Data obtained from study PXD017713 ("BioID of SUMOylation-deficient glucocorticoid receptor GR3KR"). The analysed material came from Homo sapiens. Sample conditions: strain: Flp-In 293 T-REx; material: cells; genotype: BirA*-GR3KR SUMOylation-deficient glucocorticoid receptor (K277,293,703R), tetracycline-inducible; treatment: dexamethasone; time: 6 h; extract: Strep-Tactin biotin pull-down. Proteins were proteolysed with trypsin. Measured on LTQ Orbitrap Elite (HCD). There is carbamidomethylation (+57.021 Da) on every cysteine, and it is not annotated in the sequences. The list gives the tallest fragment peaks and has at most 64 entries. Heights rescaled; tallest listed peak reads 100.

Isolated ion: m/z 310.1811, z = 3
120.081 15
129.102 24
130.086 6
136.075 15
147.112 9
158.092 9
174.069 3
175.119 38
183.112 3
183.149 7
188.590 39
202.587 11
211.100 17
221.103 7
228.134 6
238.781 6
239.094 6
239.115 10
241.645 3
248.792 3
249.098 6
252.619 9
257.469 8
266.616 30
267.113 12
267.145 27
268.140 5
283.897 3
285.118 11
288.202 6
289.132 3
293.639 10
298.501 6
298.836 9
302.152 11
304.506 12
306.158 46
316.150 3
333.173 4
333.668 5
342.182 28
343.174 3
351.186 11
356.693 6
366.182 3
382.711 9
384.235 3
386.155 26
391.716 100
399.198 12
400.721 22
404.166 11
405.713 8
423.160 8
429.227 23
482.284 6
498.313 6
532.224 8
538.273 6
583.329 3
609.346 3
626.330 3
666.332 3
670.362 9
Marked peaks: no ion series assigned
Top hit: no peptide assigned
Observed mass: 927.521 Da